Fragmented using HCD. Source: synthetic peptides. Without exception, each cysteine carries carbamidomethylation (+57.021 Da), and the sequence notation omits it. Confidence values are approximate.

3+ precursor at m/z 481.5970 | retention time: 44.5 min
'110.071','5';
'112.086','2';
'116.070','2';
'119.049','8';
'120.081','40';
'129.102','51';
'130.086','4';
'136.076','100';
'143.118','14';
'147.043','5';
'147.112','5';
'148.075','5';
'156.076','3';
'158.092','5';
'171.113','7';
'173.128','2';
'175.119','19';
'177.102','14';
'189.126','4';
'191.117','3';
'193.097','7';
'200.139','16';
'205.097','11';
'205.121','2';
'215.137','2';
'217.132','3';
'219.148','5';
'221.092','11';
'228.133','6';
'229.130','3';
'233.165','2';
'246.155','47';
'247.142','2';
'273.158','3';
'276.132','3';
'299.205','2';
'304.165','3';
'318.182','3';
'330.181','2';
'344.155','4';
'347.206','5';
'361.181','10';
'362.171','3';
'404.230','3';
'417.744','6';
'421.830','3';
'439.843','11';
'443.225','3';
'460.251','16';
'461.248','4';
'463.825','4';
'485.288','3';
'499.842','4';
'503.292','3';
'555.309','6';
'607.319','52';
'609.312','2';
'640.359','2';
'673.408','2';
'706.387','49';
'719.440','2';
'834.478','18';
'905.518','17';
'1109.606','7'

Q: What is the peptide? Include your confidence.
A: YGIGFAKVFVDAR
Reliability: firm, 99%

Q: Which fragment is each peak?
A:
  175.119 y1 +R
  246.155 y2 +A
  361.181 y3 +D
  460.251 y4 +V
  607.319 y5 +F
  304.165 y5++
  706.387 y6 +V
  834.478 y7 +K
  417.744 y7++
  905.518 y8 +A
  1109.606 y10 +GF
  555.309 y10++
  640.359 y12++ +GI
  221.092 b2 +YG
  158.092 y1-NH3
  229.130 y2-NH3
  344.155 y3-NH3
  443.225 y4-NH3
  193.097 a2
  143.118 internal GI-CO
  171.113 internal GI
  177.102 internal GF-CO
  200.139 internal AK
  205.097 internal GF
  219.148 internal VF-CO
  228.133 internal GIG
  247.142 internal VF
  276.132 internal GFA
  299.205 internal AKV
  318.182 internal IGF
  347.206 internal FAK
  362.171 internal FVD
  404.230 internal GFAK
  112.086 imm. R-NH3
  120.081 imm. F
  136.076 imm. Y

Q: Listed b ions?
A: b2.